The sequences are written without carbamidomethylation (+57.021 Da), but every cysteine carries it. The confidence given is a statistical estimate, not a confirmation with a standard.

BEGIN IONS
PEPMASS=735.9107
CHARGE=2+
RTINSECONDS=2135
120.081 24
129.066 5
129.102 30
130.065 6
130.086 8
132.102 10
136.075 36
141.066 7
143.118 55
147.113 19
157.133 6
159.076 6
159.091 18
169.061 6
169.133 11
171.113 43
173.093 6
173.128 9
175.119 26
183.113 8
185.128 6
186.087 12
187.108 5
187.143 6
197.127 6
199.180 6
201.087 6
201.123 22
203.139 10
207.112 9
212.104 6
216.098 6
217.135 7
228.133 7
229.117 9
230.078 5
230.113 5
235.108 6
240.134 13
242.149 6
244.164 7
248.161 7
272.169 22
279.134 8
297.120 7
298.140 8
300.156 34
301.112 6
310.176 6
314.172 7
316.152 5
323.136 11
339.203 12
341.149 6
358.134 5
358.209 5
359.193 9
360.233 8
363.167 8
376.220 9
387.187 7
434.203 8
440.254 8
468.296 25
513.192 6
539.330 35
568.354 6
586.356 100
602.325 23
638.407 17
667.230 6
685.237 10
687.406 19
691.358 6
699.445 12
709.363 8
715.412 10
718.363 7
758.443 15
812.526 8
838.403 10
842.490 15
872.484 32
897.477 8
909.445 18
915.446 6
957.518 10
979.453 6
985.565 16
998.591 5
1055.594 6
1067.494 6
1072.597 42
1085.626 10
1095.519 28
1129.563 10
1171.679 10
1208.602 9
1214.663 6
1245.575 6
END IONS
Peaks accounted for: y1 at 147.11; y2 at 248.16; y3 at 376.22; y5 at 586.36; y6 at 687.41; y7 at 758.44; y8 at 872.48; y9 at 985.57; y10 at 1072.60; y11 at 1171.68; b2 at 171.11; b3 at 300.16; y1-H2O at 129.10; y1-NH3 at 130.09; y3-H2O at 358.21; y3-NH3 at 359.19; a2 at 143.12; int. EVS-H2O at 298.14; int. EVS at 316.15; int. PIQ at 339.20; int. TPIQ at 440.25
Peptide matches:
#1 GIEVSLNATPIQTK (0.99)
Chemical formula: C64H111N17O22
Calculated mass: 1469.8090 Da
Bond coverage: 11 of 13
Precursor neutral mass: 1469.807 Da

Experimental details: The proteins had been digested by trypsin. Instrument and fragmentation method: Q Exactive HF, HCD.